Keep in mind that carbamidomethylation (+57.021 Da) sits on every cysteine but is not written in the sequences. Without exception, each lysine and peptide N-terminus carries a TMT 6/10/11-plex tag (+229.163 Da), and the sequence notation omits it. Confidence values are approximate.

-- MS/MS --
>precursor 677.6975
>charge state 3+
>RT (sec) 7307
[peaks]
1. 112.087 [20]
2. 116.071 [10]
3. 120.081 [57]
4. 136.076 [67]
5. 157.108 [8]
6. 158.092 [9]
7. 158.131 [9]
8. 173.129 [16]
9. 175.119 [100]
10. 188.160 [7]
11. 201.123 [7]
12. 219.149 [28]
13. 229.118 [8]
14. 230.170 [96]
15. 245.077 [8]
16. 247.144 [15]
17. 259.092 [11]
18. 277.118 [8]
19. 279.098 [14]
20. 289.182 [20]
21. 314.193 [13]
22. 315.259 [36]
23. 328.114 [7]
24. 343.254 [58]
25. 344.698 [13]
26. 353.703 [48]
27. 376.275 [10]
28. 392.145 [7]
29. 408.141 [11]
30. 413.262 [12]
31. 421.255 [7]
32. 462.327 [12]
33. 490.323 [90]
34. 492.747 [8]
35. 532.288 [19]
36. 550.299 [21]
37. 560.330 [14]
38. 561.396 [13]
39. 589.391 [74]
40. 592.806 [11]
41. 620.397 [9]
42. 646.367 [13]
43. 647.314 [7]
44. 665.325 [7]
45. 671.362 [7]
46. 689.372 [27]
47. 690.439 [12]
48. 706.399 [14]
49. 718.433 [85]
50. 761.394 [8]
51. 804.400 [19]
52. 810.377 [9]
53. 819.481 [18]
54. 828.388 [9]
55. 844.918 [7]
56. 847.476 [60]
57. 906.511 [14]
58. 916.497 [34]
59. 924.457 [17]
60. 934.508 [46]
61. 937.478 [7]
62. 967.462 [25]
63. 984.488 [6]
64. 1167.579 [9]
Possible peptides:
- IFVEESIYDEFVRR | high
Mods: only the fixed ones
Calculated monoisotopic mass: 2030.0676 Da
Error: +1.5 ppm
Share of listed intensity explained: 89%
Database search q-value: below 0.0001
Protein: Aldehyde dehydrogenase 1A1 (ALDH1A1, P00352)
Residues: 309-322
Taxon: Homo sapiens
Precursor neutral mass: 2030.071 Da
Order taken from the database: Y8-D9, F11-R13
Assigned peaks: 112.087 [Imm-R-NH3] | 120.081 [Imm-F] | 136.076 [Imm-Y] | 157.108 [y1-H2O] | 158.092 [y1-NH3] | 173.129 [int SI-CO] | 175.119 [y1] | 201.123 [int SI] | 219.149 [int FV-CO] | 229.118 [int VE] | 230.170 [intact tag] | 245.077 [int DE] | 247.144 [int FV] | 259.092 [int EE] | 277.118 [int EF] | 279.098 [int YD] | 289.182 [y4++] | 314.193 [y2-NH3] | 315.259 [a1] | 343.254 [b1] | 344.698 [y5-H2O++] | 353.703 [y5++] | 392.145 [int DEF] | 408.141 [int YDE] | 413.262 [y3-NH3] | 462.327 [a2] | 490.323 [b2] | 492.747 [y7++] | 532.288 [int EFVR] | 560.330 [y4-NH3] | 561.396 [a3] | 589.391 [b3] | 592.806 [y9++] | 689.372 [y5-NH3] | 690.439 [a4] | 706.399 [y5] | 718.433 [b4] | 804.400 [y6-NH3] | 819.481 [a5] | 844.918 [y13++] | 847.476 [b5] | 906.511 [a6] | 916.497 [b6-H2O] | 934.508 [b6] | 967.462 [y7-NH3] | 984.488 [y7] | 1167.579 [y9-NH3]

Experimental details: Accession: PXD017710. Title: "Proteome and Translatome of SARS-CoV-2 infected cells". The analysed material came from Homo sapiens. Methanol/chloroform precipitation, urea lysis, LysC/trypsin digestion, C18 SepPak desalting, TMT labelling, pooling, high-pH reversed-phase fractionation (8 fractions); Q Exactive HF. Conditions of this sample: run type: fraction series; material: cells; fraction: 4. Cleavage enzyme: trypsin. MS2 spectra: HCD, acquired on Q Exactive HF.